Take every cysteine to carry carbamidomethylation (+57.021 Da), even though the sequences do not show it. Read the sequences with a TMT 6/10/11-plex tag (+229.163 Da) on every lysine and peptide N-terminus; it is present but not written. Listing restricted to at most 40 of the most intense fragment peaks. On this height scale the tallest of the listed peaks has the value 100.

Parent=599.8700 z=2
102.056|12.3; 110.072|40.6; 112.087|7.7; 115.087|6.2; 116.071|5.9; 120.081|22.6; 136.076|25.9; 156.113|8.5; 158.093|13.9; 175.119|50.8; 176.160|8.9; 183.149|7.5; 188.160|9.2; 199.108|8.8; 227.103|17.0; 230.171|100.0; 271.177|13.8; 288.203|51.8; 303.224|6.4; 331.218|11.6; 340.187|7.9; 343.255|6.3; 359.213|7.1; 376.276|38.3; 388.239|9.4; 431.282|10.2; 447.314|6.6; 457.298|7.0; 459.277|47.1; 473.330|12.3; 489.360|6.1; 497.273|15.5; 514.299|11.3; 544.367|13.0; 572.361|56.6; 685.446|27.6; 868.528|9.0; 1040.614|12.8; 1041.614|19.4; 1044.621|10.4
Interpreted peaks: Imm-E at 102.056, Imm-R-NH3 at 112.087, y1-NH3 at 158.093, y1 at 175.119, int. PE-CO at 199.108, int. PE at 227.103, intact tag at 230.171, y2-NH3 at 271.177, y2 at 288.203, a1 at 303.224, b1 at 331.218, int. IPE at 340.187, b2 at 388.239, a3 at 431.282, b3 at 459.277, y4-NH3 at 497.273, y4 at 514.299, a4 at 544.367, b4 at 572.361, b5 at 685.446, y8 at 868.528
Proposed peptide: TGAIIPELR (prob. 90%)
Modifications: only the fixed ones
Molecular formula: C51[13C]4H96N13[15N]O15
Theoretical neutral mass: 1197.7284 Da
Precursor mass error: -2.5 ppm
Intensity explained: 66%
Backbone bonds with an ion: 7 of 8
Neutral mass: 1197.725 Da
Residues the ladder does not order: P6-E7

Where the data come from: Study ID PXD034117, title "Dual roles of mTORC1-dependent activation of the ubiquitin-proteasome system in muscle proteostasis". The sample originates from Mus musculus. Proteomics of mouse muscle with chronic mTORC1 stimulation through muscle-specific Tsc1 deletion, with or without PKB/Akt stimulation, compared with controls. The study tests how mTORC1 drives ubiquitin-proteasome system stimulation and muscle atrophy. Experimental condition: material: skeletal muscle. Digestion: trypsin. The data come from Q Exactive HF.